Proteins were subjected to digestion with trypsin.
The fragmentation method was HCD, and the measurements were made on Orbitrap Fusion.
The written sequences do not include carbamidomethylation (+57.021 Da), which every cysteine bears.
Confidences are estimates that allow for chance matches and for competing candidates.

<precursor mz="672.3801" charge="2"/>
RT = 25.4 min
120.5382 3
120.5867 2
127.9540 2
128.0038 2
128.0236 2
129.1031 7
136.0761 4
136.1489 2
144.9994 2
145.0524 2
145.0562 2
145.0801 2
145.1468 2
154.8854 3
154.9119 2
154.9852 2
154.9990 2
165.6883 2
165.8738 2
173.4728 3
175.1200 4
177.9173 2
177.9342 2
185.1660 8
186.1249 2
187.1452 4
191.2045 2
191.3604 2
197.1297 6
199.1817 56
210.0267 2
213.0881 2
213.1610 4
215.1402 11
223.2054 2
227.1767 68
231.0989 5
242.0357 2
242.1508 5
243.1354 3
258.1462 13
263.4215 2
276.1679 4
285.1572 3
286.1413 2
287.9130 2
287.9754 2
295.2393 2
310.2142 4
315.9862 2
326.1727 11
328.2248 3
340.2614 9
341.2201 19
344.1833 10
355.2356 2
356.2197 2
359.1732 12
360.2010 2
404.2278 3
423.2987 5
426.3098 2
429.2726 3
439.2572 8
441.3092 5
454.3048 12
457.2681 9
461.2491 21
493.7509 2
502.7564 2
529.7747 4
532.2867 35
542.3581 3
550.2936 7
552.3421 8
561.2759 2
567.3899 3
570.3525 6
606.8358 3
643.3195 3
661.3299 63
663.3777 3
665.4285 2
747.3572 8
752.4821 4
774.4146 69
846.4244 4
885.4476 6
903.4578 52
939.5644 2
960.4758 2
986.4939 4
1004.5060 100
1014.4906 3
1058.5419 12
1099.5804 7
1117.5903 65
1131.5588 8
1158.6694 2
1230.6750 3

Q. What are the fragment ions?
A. y1 (175.1200), y2 (276.1679), y3 (404.2278), y4 (461.2491), y5 (532.2867), y6 (661.3299), y7 (774.4146), y8 (903.4578), y9 (1004.5060), y9^2+ (502.7564), y10 (1117.5903), y11 (1230.6750), b2 (227.1767), b3 (340.2614), b4 (441.3092), b5 (570.3525), y6-H2O (643.3195), y8-H2O (885.4476), y9-H2O (986.4939), y9-H2O^2+ (493.7509), y10-H2O (1099.5804), y10-H2O^2+ (550.2936), y11-H2O^2+ (606.8358), b4-H2O (423.2987), b5-H2O (552.3421), b6-H2O (665.4285), a2 (199.1817), a5 (542.3581), p-H2O^2+ (663.3777), int(LT-CO) (187.1452), int(LT-H2O) (197.1297), int(TE-H2O) (213.0881), int(LT) (215.1402), int(TE) (231.0989), int(EI) (243.1354), int(LLT-H2O) (310.2142), int(LTE-H2O) (326.1727), int(LLT) (328.2248), int(LTE) (344.1833), int(LLTE) (457.2681)

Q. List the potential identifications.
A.
1. LLLTEIEAGQTR, probability 99%

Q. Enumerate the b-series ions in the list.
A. b2, b3, b4 and b5.